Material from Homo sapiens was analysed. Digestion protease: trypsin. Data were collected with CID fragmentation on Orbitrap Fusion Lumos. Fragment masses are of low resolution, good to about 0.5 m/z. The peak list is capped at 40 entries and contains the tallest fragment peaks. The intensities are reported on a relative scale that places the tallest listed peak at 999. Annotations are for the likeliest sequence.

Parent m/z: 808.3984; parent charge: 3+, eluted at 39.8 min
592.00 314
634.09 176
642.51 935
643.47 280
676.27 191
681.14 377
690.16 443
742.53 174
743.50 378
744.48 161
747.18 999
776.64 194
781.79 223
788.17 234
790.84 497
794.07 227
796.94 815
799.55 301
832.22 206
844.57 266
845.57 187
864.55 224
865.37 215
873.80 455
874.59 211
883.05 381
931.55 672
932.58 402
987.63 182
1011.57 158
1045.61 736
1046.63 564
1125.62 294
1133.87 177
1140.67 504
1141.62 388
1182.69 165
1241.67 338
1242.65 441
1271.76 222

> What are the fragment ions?
592.00 (y10^2+), 642.51 (y5 or y11^2+), 690.16 (b9^2+), 743.50 (y6), 744.48 (y6 iso1), 747.18 (b10^2+), 790.84 (b11^2+), 832.22 (b12-18^2+), 844.57 (y7), 845.57 (y7 iso1), 864.55 (b5), 931.55 (y8), 932.58 (y8 iso1), 987.63 (b15-18^2+), 1011.57 (b6), 1045.61 (y9), 1046.63 (y9 iso1), 1140.67 (b7), 1141.62 (b7 iso1), 1182.69 (y10), 1241.67 (b8)

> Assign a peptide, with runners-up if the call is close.
(tmt)-QYNQTFETHNSTTPLQER (99%)

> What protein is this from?
Centromere protein N (CENPN, Q96H22), residues 208 to 225.

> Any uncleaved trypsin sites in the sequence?
No missed sites.